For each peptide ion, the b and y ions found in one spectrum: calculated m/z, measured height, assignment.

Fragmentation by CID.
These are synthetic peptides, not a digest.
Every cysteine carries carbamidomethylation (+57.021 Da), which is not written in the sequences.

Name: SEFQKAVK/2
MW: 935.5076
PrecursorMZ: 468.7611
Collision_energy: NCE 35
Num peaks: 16
147.113 14 y(1)
217.082 38 b(2)
246.181 9 y(2)
317.218 18 y(3)
346.174 2 b(6)²⁺
360.724 99 y(6)²⁺
364.150 6 b(3)
395.708 1 b(7)²⁺
425.245 14 y(7)²⁺
445.313 21 y(4)
492.209 8 b(4)
573.372 24 y(5)
620.304 4 b(5)
691.341 15 b(6)
720.440 100 y(6)
790.409 48 b(7)

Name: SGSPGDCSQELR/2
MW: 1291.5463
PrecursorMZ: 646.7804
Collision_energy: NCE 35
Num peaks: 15
288.203 4 y(2)
417.246 3 y(3)
501.194 3 b(6)
531.238 100 y(9)²⁺
545.304 2 y(4)
574.754 25 y(10)²⁺
603.264 1 y(11)²⁺
632.336 5 y(5)
792.367 7 y(6)
876.315 1 b(9)
907.394 4 y(7)
964.415 3 y(8)
1005.358 2 b(10)
1061.468 6 y(9)
1118.442 2 b(11)

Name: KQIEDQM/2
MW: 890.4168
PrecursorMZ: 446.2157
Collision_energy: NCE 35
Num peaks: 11
150.058 38 y(1)
257.161 5 b(2)
278.117 7 y(2)
370.245 57 b(3)
371.690 32 b(6)²⁺
393.144 23 y(3)
499.287 52 b(4)
522.186 23 y(4)
614.314 34 b(5)
635.271 11 y(5)
742.373 100 b(6)

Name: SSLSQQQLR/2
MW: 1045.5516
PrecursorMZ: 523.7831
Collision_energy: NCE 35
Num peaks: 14
175.071 11 b(2)
288.155 17 b(3)
336.693 2 y(5)²⁺
375.187 12 b(4)
380.209 9 y(6)²⁺
416.262 18 y(3)
436.751 100 y(7)²⁺
480.267 7 y(8)²⁺
503.246 9 b(5)
544.320 42 y(4)
631.305 5 b(6)
672.379 40 y(5)
759.411 61 y(6)
872.447 16 b(8)

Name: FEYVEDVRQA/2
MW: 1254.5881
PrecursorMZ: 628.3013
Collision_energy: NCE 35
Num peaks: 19
218.114 6 y(2)
277.118 45 b(2)
374.215 55 y(3)
440.182 45 b(3)
473.283 26 y(4)
490.246 29 y(8)²⁺
519.748 6 b(8)²⁺
539.250 47 b(4)
554.767 3 y(9)²⁺
583.777 45 b(9)²⁺
588.310 45 y(5)
668.293 18 b(5)
717.353 100 y(6)
783.320 17 b(6)
816.421 52 y(7)
882.388 30 b(7)
979.484 99 y(8)
1038.489 35 b(8)
1108.527 2 y(9)